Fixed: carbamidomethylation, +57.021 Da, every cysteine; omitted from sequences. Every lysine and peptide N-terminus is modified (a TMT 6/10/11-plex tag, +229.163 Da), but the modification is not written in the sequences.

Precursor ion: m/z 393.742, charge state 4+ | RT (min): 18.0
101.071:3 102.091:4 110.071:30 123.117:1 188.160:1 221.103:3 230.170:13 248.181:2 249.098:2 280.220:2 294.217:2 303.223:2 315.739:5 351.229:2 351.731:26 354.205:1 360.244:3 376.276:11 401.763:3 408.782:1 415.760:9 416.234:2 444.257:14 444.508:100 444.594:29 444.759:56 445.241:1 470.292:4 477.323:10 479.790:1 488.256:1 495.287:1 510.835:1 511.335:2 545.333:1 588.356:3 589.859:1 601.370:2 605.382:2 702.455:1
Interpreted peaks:
- immonium Q, 101.071
- immonium H, 110.071
- cleaved tag, 230.170
- b_1++, 294.217
- b_2++, 351.731
- y_1, 376.276
- b_3++, 415.760
- y_2, 477.323
- b_4++, 479.790
- b_2, 702.455
Best hit: KDQQHTK
Certainty: confident
Other candidates: none found
Modified residues: only the fixed ones; Formula: C60[13C]12H121N16[15N]3O19; Calculated monoisotopic mass: 1570.9400 Da; Intensity explained: 29%; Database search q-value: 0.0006; From protein: Semenogelin-2 (SEMG2, Q02383); Protein's organism: Homo sapiens; Observed mass: 1570.939 Da; Stretches of unproven order: none

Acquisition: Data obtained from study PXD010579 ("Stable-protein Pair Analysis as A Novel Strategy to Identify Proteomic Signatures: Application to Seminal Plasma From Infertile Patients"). Sample: Homo sapiens. Experimental condition: material: seminal plasma. Proteins were proteolysed with trypsin. Instrument and fragmentation method: LTQ Orbitrap Velos, HCD.